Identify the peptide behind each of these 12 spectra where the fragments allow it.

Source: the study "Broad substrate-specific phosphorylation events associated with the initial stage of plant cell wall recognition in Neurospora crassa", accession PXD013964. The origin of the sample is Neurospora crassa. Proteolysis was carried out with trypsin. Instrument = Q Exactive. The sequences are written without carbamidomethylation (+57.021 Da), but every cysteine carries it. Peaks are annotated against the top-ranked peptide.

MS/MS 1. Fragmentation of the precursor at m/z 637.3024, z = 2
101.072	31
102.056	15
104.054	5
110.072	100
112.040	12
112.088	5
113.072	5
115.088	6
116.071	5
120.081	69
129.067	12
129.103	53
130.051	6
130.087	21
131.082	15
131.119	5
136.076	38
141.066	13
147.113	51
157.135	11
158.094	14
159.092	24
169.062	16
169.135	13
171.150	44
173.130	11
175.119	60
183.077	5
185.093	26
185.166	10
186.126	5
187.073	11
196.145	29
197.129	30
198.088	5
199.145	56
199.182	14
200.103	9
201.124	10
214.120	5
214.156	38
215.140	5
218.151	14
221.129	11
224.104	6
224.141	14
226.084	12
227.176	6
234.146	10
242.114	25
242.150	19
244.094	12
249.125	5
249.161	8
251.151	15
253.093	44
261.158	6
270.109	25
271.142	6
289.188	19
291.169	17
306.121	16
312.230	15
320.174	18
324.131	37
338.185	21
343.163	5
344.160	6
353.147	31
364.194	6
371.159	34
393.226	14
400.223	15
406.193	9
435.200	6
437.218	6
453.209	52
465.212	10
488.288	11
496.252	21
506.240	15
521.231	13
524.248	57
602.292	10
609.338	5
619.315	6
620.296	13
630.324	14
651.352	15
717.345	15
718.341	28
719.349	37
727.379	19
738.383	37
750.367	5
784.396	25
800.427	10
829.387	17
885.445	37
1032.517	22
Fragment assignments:
147.113  y1 +K
218.151  y2 +A
289.188  y3 +A
488.288  y5 +AQ
651.352  y6 +Y
738.383  y7 +S
885.445  y8 +F
130.051  b1 +(ac)-S
187.073  b2 +G
129.103  y1-H2O
130.087  y1-NH3
201.124  y2-NH3
400.223  y4-NH3
169.062  b2-H2O
270.109  b3-H2O
371.159  b4-H2O
102.056  a1
271.142  AQA internal
101.072  imm Q
120.081  imm F
136.076  imm Y
Candidate: (ac)-SGTTFSYAQAAK
Reliability: 90%
Competing matches: none in contention
Precursor error: -6.6 ppm

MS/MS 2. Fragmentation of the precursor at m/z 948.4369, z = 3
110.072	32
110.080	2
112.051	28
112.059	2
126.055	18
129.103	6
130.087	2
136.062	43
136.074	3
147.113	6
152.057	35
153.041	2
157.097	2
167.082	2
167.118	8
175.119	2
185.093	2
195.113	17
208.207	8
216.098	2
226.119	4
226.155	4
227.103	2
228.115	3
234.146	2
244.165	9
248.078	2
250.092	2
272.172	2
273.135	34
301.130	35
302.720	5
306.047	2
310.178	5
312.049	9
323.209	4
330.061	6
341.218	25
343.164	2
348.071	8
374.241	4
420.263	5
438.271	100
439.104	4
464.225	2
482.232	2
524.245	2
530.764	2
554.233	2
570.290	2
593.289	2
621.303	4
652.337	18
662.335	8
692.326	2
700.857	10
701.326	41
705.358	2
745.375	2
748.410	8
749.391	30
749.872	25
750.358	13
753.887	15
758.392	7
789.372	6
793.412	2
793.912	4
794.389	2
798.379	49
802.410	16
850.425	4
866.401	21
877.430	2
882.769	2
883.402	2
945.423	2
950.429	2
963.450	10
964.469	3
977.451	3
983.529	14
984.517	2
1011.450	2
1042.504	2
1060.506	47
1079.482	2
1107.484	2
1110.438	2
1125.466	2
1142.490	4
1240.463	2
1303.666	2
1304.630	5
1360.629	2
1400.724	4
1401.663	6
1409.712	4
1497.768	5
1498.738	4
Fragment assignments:
147.113  y1 +K
374.241  y4 +GGI
983.529  y9
1409.712  y13
705.358  y13²⁺
753.887  y14²⁺ +P
802.410  y15²⁺ +P
1240.463  b11
1107.484  b20²⁺
129.103  y1-H2O
130.087  y1-NH3
745.375  y14-NH3²⁺
793.412  y15-H2O²⁺
793.912  y15-NH3²⁺
850.425  y16-H2O²⁺
227.103  b4-H3PO4²⁺
554.233  b5-H3PO4
1142.490  b11-H3PO4
110.072  imm H
Candidate: T(ph)MTHTATSNTNPPPSNQPQQQQGGIK
Reliability: 35%
Competing matches: TMTHTATSNT(ph)NPPPSNQPQQQQGGIK 20%; TMTHT(ph)ATSNTNPPPSNQPQQQQGGIK 15%; TMT(ph)HTATSNTNPPPSNQPQQQQGGIK 5%

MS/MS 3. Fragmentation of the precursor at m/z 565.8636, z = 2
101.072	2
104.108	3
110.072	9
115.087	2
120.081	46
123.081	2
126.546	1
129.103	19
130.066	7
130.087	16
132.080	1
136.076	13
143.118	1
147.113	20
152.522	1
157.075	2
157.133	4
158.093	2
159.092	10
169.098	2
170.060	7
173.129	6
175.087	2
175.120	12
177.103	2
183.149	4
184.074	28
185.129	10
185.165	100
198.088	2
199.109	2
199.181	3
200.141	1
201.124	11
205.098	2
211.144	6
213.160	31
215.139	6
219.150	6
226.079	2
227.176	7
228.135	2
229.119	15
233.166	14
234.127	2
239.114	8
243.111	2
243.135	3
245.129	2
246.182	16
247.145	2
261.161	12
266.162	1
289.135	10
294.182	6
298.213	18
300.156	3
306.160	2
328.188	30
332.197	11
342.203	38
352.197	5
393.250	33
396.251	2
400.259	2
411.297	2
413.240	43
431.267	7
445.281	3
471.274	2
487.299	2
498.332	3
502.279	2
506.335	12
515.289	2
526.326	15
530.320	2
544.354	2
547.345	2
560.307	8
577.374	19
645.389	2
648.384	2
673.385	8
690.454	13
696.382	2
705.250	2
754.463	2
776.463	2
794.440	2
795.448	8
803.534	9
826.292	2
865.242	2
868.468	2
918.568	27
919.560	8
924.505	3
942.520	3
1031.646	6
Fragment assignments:
147.113  y1 +K
246.182  y2 +V
393.250  y3 +F
506.335  y4 +I
577.374  y5 +A
690.454  y6 +L
803.534  y7 +L
918.568  y8 +D
1031.646  y9 +L
213.160  b2 +VL
328.188  b3 +D
129.103  y1-H2O
130.087  y1-NH3
185.165  a2
157.133  LA-CO internal
185.129  LA internal
199.181  LL-CO internal
201.124  LD-CO internal
219.150  FV-CO internal
227.176  LL internal
229.119  LD internal
233.166  IF-CO internal
247.145  FV internal
261.161  IF internal
298.213  LLA internal
332.197  AIF internal
342.203  LDL internal
411.297  LLAI internal
413.240  DLLA internal
431.267  AIFV internal
445.281  LAIF internal
120.081  imm F
Candidate: VLDLLAIFVK
Reliability: 99%
Competing matches: none in contention
Precursor error: +1.4 ppm

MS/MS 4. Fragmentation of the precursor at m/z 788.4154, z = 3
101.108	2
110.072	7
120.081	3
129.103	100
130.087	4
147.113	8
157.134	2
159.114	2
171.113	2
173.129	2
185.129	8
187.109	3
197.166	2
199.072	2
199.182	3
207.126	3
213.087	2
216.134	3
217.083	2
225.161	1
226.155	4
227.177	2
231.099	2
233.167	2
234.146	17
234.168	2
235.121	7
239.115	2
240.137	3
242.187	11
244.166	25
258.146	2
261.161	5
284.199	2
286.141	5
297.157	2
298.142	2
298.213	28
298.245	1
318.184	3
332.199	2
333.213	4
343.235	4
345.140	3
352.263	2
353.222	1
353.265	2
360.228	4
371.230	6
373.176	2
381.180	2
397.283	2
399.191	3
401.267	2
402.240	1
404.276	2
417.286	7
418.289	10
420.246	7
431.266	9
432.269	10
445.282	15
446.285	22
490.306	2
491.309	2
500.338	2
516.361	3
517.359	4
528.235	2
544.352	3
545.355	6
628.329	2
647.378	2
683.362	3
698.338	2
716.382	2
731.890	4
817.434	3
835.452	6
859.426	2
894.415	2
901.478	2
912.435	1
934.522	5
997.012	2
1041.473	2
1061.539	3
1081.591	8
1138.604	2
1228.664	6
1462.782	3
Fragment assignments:
147.113  y1 +K
234.146  y2 +S
333.213  y3 +V
420.246  y4 +S
647.378  y6 +NL
835.452  y8 +ST
934.522  y9 +V
1081.591  y10 +F
1228.664  y11 +F
683.362  y12²⁺ +H
1462.782  y13 +P
731.890  y13²⁺
997.012  y18²⁺
1061.539  y19²⁺ +E
242.187  b2 +LK
371.230  b3 +E
901.478  b8
129.103  y1-H2O
130.087  y1-NH3
216.134  y2-H2O
402.240  y4-H2O
817.434  y8-H2O
225.161  b2-NH3
353.222  b3-H2O
343.235  a3
345.140  TEN internal
628.329  PHFFV internal
101.108  imm K
110.072  imm H
120.081  imm F
Candidate: LKESVTENPHFFVSTNLSVSK
Reliability: 99%
Competing matches: none in contention
Precursor error: +3.2 ppm

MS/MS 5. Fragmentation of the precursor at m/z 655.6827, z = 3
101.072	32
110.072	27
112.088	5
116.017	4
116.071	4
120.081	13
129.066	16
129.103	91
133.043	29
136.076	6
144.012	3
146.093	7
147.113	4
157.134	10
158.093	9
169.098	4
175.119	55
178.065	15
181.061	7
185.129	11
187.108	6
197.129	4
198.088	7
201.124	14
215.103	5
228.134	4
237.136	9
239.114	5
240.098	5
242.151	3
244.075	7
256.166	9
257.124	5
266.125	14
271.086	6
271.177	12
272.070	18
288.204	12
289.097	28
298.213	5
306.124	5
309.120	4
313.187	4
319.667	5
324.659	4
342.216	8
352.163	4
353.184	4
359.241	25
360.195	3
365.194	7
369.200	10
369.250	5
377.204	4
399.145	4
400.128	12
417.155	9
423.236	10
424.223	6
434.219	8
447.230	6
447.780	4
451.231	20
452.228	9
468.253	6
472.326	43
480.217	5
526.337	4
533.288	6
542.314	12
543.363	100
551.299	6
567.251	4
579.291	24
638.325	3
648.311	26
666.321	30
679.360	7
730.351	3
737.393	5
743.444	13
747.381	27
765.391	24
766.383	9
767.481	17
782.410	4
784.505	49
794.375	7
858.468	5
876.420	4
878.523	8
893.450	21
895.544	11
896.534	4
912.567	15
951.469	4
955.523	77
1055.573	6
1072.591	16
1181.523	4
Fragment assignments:
175.119  y1 +R
288.204  y2 +L
359.241  y3 +A
472.326  y4 +L
543.363  y5 +A
784.505  y7 +QL
912.567  y8 +Q
1072.591  y9 +C
215.103  b2 +VD
451.231  b4 +VH
579.291  b5 +Q
666.321  b6 +S
765.391  b7 +V
893.450  b8 +Q
447.230  b8²⁺
158.093  y1-NH3
271.177  y2-NH3
342.216  y3-NH3
526.337  y5-NH3
767.481  y7-NH3
895.544  y8-NH3
1055.573  y9-NH3
648.311  b6-H2O
324.659  b6-H2O²⁺
747.381  b7-H2O
876.420  b8-NH3
187.108  a2
423.236  a4
551.299  a5
638.325  a6
737.393  a7
157.134  LA-CO internal
185.129  LA internal
228.134  VQ internal
237.136  VH internal
242.151  QL internal
256.166  ALA internal
257.124  QQ internal
266.125  HQ internal
289.097  QC internal
298.213  LAL internal
313.187  QLA internal
352.163  DVH internal
365.194  VHQ internal
369.250  LALA internal
417.155  QCQ internal
452.228  VHQS internal
101.072  imm Q
110.072  imm H
112.088  imm R-NH3
133.043  imm C(cam)
Candidate: VDVHQSVQCQQLALALR
Reliability: 99%
Competing matches: none in contention
Precursor error: +0.0 ppm

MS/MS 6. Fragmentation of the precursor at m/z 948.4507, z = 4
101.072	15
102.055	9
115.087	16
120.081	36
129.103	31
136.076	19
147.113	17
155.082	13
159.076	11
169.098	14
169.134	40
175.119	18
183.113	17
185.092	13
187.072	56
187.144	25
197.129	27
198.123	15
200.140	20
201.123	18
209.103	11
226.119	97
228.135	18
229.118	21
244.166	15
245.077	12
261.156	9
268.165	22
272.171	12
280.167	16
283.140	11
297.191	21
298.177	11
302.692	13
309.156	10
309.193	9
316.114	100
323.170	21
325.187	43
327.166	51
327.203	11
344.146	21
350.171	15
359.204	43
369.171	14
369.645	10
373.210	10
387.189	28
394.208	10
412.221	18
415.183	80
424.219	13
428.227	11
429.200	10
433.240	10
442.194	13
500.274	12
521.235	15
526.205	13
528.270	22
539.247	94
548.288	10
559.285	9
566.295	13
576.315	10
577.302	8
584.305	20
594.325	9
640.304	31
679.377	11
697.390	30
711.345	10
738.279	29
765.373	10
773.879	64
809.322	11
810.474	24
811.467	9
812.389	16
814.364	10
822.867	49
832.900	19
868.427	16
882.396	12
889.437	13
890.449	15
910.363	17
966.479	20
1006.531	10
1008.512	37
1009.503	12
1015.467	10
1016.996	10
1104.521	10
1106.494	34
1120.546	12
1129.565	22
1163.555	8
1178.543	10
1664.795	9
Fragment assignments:
147.113  y1 +K
261.156  y2 +N
433.240  y4 +AT
187.072  b2 +AD
316.114  b3 +E
415.183  b4 +V
528.270  b5 +I
129.103  y1-H2O
1104.521  y10-H2O
577.302  y11-H3PO4²⁺
809.322  y14-NH3²⁺
1015.467  y19-H3PO4²⁺
1178.543  y22-H3PO4²⁺
159.076  a2
387.189  a4
500.274  a5
101.072  imm Q
102.055  imm E
Candidate: ADEVIPGAVSTALLPQTPVAPESES(ph)EPSRPAT(ph)ATNK
Reliability: 20%
Competing matches: ADEVIPGAVSTALLPQTPVAPES(ph)ESEPSRPAT(ph)ATNK 15%; ADEVIPGAVSTALLPQTPVAPES(ph)ESEPS(ph)RPATATNK 15%; ADEVIPGAVSTALLPQTPVAPESES(ph)EPS(ph)RPATATNK 15%

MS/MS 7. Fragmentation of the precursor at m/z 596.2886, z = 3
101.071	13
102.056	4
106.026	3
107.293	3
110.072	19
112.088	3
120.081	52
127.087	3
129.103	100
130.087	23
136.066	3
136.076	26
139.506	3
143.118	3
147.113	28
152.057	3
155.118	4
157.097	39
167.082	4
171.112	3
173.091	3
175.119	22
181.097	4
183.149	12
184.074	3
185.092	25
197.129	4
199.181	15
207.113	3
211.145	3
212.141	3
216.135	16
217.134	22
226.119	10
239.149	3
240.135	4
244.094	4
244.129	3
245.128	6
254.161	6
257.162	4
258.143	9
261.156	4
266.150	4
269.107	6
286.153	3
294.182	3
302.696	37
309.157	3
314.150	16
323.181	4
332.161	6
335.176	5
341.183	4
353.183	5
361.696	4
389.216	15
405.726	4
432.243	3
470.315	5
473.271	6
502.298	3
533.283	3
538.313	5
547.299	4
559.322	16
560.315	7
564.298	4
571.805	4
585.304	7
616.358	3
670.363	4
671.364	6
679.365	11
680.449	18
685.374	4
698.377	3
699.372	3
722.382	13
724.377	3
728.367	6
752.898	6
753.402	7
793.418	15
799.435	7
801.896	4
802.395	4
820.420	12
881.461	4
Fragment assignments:
147.113  y1 +K
473.271  y4 +PTQ
820.420  y7 +PYS
801.896  y13²⁺
185.092  b2 +SP
332.161  b3 +F
129.103  y1-H2O
130.087  y1-NH3
257.162  y2-H2O
258.143  y2-NH3
353.183  y6-H2O²⁺
571.805  y10-H3PO4²⁺
679.365  y12-H3PO4²⁺
752.898  y13-H3PO4²⁺
167.082  b2-H2O
314.150  b3-H2O
157.097  a2
101.071  imm Q
112.088  imm R-NH3
120.081  imm F
136.076  imm Y
753.402  y13-H3PO4²⁺ M+1
802.395  y13²⁺ M+1
Candidate: SPFSKPRS(ph)PYSPTQK
Reliability: 90%
Competing matches: none in contention
Precursor error: -0.6 ppm

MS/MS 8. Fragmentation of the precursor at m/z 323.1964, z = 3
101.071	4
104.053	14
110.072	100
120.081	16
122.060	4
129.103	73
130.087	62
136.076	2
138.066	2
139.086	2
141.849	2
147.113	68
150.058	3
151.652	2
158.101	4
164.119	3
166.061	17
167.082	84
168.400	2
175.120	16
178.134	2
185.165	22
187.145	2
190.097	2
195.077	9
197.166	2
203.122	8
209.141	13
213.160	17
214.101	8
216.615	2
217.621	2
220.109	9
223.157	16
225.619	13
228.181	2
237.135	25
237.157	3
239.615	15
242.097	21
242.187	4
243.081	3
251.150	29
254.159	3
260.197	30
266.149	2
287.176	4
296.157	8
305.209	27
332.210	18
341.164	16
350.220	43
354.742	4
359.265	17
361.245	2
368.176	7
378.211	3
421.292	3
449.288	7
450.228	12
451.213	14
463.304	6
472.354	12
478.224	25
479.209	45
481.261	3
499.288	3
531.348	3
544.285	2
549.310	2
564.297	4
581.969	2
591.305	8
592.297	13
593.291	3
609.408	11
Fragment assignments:
147.113  y1 +K
260.197  y2 +I
359.265  y3 +V
472.354  y4 +L
609.408  y5 +H
305.209  y5²⁺
354.742  y6²⁺ +V
129.103  y1-H2O
130.087  y1-NH3
242.187  y2-H2O
242.097  b2-H2O
243.081  b2-NH3
341.164  b3-H2O
478.224  b4-H2O
479.209  b4-NH3
239.615  b4-H2O²⁺
591.305  b5-H2O
592.297  b5-NH3
296.157  b5-H2O²⁺
101.071  a1
185.165  LV-CO internal
209.141  VH-CO internal
213.160  LV internal
223.157  HL-CO internal
237.135  VH internal
251.150  HL internal
350.220  VHL internal
368.176  MVH internal
449.288  VHLV internal
463.304  HLVI internal
481.261  MVHL internal
104.053  imm M
110.072  imm H
Candidate: QMVHLVIK
Reliability: 99%
Competing matches: none in contention
Precursor error: -1.1 ppm

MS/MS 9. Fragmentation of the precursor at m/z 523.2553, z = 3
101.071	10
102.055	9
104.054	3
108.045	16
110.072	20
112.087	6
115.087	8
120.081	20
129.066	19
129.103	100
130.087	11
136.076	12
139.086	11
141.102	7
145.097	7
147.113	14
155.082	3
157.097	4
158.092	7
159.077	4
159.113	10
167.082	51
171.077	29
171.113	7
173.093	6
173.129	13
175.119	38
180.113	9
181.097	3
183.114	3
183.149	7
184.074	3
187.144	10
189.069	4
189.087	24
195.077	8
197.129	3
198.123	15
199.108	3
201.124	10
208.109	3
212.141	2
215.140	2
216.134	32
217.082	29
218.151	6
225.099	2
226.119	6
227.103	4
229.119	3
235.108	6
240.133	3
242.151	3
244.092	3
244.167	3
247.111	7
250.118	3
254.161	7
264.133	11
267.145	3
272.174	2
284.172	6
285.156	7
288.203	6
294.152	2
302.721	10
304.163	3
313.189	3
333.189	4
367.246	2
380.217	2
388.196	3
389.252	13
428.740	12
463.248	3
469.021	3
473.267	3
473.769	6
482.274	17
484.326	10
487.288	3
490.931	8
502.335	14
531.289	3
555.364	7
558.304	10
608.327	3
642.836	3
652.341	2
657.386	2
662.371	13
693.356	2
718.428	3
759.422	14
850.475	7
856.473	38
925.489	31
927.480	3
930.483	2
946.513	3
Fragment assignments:
175.119  y1 +R
288.203  y2 +I
389.252  y3 +T
502.335  y4 +L
662.371  y5 +C
759.422  y6 +P
380.217  y6²⁺
856.473  y7 +P
428.740  y7²⁺
217.082  b2 +TD
158.092  y1-NH3
484.326  y4-H2O
925.489  y8-H3PO4
463.248  y8-H3PO4²⁺
189.087  a2
112.087  imm R-NH3
Candidate: TDLSKS(ph)PPCLTIR
Reliability: 95%
Competing matches: none in contention
Precursor error: -2.3 ppm

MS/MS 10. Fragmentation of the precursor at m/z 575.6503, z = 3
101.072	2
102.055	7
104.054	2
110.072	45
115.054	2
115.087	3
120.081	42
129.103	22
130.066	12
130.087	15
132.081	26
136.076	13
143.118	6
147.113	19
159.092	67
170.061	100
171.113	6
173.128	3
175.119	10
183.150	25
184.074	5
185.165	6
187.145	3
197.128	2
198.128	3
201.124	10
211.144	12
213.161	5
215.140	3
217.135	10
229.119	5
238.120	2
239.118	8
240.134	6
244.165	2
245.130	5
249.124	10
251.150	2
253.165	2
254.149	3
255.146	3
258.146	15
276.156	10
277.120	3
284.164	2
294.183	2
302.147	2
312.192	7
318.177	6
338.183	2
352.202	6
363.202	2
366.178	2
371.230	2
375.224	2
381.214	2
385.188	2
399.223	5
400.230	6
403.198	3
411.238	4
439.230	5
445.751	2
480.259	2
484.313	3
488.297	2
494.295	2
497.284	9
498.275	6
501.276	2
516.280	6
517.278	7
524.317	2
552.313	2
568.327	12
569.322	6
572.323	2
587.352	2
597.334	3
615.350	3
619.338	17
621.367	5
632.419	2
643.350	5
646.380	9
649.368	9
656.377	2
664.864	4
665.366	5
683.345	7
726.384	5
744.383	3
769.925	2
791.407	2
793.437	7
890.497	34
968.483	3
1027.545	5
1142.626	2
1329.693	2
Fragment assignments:
147.113  y1 +K
276.156  y2 +E
375.224  y3 +V
646.380  y6 +GTL
793.437  y7 +F
890.497  y8 +P
445.751  y8²⁺
1027.545  y9 +H
664.864  y12²⁺ +TSL
769.925  y14²⁺ +PI
498.275  b4
129.103  y1-H2O
130.087  y1-NH3
258.146  y2-H2O
130.066  y2-NH3²⁺
572.323  y5-NH3
480.259  b4-H2O
294.183  PIT-H2O internal
312.192  PIT internal
338.183  SLH internal
371.230  GTLV internal
399.223  PITS internal
403.198  PFGT internal
439.230  TSLH internal
516.280  PFGTL internal
615.350  PFGTLV internal
649.368  PITSLH internal
102.055  imm E
110.072  imm H
120.081  imm F
159.092  imm W
665.366  y12²⁺ M+1
Candidate: WPITSLHPFGTLVEK
Reliability: 99%
Competing matches: none in contention
Precursor error: -0.4 ppm

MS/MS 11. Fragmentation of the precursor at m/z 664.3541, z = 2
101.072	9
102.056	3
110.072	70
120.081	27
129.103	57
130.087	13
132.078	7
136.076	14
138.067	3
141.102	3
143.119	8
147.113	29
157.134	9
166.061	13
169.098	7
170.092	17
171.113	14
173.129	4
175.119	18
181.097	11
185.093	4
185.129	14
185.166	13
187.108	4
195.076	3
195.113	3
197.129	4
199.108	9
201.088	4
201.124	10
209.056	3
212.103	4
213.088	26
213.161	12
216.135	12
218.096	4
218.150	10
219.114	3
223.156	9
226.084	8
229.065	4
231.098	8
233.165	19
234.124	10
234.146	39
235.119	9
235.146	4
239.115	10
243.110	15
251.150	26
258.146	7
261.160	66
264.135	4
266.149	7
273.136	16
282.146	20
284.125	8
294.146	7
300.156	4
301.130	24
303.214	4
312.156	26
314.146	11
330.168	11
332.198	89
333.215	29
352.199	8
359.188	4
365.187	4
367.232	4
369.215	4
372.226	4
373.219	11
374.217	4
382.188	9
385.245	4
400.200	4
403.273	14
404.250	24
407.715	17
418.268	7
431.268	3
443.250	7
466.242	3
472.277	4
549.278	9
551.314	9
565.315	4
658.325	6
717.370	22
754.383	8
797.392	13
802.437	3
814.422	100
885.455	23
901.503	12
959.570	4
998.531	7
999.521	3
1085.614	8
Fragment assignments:
175.119  y1 +R
549.278  y4 +PNY
717.370  y6 +PA
359.188  y6²⁺
814.422  y7 +P
407.715  y7²⁺
885.455  y8 +A
231.098  b2 +ET
330.168  b3 +V
443.250  b4 +L
797.392  y7-NH3
213.088  b2-H2O
312.156  b3-H2O
102.056  a1
266.149  APP internal
385.245  TVLA internal
136.076  imm Y
Candidate: ETVLAPPAPNYR
Reliability: 99%
Competing matches: none in contention
Precursor error: +0.3 ppm

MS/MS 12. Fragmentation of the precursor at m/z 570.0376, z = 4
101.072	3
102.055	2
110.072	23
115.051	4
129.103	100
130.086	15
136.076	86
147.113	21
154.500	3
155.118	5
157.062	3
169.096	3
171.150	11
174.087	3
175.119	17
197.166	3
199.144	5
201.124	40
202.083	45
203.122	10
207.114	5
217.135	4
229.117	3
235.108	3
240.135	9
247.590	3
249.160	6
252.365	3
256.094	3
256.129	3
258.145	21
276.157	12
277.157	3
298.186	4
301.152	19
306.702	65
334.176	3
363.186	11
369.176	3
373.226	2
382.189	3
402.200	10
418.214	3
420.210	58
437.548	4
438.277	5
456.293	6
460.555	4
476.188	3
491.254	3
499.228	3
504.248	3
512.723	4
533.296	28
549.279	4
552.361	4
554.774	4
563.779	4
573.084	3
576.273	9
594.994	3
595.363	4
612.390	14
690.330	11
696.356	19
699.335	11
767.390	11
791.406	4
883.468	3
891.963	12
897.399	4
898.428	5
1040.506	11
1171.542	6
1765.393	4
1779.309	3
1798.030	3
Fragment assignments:
147.113  y1 +K
276.157  y2 +E
363.186  y3 +S
420.210  y4 +G
533.296  y5 +I
696.356  y6 +Y
767.390  y7 +A
229.117  b2 +DI
301.152  b7³⁺
437.548  b11³⁺
699.335  b12²⁺ +S
504.248  b13³⁺ +L
791.406  b14²⁺ +A
129.103  y1-H2O
130.086  y1-NH3
258.145  y2-H2O
402.200  y4-H2O
554.774  b9-NH3²⁺
690.330  b12-H2O²⁺
201.124  a2
207.114  AY-CO internal
235.108  AY internal
249.160  YI-CO internal
277.157  YI internal
334.176  YIG internal
373.226  KPF internal
382.189  PFH internal
101.072  imm Q
102.055  imm E
110.072  imm H
136.076  imm Y
Candidate: DIKPFHYSHQGSLAYIGSEK
Reliability: 99%
Competing matches: none in contention
Precursor error: -0.6 ppm